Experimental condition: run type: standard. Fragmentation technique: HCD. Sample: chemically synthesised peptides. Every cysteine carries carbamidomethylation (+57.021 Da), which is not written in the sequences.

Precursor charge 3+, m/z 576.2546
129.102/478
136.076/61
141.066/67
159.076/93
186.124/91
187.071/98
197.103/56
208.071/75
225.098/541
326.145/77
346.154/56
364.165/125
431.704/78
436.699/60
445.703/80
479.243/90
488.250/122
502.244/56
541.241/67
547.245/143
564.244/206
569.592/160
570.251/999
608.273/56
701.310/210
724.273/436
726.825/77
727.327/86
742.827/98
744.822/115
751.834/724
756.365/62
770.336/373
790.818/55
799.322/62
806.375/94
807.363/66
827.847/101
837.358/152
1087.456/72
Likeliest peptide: SHTGEKSYICAECGK
Reliability: almost certain, 99%
Other possibilities: nothing close
Modifications: only the fixed ones; Chemical formula: C70H111N21O26S2; Error: -1.8 ppm; Intensity explained: 76%; Cleavages seen: 10 of 14; Order not shown by the fragments: G4-E5, S7-Y8, A11-E12, C13-G14
Marked peaks: y1-18 129.10, imm Y 136.08, int. TG-18 141.07, int. TG 159.08, y2-18 186.12, int. GE 187.07, a2 197.10, b2 225.10, b3 326.15, y3-18 346.15, y3 364.17, b8-18^2 436.70, b8^2 445.70, b9^2 502.24, y14^3 547.25, y5 564.24, parent-18^3 570.25, y10^2 608.27, y12^2 701.31, y6 724.27, y13-18^2 742.83, y13^2 751.83, b14^2 790.82, y7 837.36, y9 1087.46